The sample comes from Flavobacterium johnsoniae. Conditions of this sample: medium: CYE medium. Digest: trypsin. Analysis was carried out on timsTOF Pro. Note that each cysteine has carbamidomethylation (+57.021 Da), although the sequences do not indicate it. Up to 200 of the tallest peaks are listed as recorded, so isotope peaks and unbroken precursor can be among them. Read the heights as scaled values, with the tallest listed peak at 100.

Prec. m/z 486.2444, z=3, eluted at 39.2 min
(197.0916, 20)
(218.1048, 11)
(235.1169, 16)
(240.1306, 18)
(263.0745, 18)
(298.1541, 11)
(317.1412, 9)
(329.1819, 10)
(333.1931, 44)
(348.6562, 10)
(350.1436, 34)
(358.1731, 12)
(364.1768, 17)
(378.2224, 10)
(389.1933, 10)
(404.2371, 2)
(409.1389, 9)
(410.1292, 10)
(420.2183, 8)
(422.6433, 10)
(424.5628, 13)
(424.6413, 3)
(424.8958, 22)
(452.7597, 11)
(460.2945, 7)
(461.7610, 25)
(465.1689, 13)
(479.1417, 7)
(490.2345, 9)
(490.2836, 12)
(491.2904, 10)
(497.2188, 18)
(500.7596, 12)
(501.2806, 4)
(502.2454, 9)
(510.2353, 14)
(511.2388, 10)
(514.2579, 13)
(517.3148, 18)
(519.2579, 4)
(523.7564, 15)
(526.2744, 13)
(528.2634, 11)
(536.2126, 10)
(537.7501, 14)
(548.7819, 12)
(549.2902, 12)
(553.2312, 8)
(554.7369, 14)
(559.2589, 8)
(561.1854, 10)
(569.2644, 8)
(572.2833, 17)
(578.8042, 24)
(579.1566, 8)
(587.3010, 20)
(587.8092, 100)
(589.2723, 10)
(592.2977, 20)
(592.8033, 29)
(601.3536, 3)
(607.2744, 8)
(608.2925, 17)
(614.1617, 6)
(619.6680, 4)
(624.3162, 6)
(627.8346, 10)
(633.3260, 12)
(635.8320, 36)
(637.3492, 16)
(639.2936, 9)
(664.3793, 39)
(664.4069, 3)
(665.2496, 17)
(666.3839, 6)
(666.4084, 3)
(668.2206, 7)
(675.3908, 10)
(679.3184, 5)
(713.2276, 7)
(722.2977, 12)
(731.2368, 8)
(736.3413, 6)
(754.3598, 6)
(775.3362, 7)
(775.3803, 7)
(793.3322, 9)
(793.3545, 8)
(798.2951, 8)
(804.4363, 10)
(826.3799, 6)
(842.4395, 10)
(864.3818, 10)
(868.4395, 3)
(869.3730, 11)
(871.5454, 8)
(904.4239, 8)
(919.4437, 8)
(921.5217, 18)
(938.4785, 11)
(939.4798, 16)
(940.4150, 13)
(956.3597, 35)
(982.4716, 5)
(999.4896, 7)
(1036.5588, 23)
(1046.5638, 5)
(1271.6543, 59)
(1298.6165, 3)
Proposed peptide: ADPHDEKFIAWK [confident, 99%]
Formula: C68H97N17O19
Theoretical neutral mass: 1455.7147 Da
Share of listed intensity explained: 20%
Bond coverage: 9 of 11
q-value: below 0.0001
Source protein: GTP pyrophosphokinase (SAMN05444388_10639, A0A1M5PTW2)
Position in protein: 283-294
Observed mass: 1455.711 Da
Fragment ions: y2 333.1931, y3 404.2371, y7-17^2+ 452.7597, y4 517.3148, b5 536.2126, y9-17^2+ 578.8042, y9^2+ 587.3010, y10^2+ 635.8320, y5 664.3793, b6 665.2496, b7-18 775.3362, b7 793.3545, y7 921.5217, b8 940.4150, y8 1036.5588